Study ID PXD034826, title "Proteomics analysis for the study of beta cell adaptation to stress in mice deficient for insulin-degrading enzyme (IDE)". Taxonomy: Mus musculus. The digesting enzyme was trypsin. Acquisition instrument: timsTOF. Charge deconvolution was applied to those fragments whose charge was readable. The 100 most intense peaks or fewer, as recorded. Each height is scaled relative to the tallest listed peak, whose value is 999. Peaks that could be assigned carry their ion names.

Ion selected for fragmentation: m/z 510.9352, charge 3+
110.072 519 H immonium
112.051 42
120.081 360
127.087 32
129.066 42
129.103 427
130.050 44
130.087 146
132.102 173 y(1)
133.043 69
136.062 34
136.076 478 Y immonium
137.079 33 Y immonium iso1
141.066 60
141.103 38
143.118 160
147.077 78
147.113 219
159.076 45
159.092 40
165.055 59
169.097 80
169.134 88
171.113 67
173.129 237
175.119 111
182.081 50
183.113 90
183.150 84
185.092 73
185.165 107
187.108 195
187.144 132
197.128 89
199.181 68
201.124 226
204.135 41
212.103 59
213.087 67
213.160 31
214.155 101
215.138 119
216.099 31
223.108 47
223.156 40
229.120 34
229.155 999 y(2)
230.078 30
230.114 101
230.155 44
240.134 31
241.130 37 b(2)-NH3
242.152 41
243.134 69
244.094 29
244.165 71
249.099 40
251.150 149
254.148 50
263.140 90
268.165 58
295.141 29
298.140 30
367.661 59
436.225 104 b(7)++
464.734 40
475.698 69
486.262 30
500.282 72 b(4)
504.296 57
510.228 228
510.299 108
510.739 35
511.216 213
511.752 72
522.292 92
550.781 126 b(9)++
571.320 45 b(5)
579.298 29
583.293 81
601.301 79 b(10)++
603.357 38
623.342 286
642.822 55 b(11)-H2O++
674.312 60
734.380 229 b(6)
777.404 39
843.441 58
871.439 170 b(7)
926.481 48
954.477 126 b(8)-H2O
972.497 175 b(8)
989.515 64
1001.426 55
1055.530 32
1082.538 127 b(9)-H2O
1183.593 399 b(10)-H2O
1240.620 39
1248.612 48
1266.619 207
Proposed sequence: TRLEAYHTQTTPL
Reliability: high
Not ruled out: none close
Mods: none
Chemical formula: C67H107N19O22
Monoisotopic mass: 1529.7838 Da
Mass error: -0.0 ppm
Explained intensity: 36%
Bond coverage: 9 of 12
Source protein: Adenylate kinase 2, mitochondrial (Ak2, Q9WTP6)
Order not shown by the fragments: T1-E4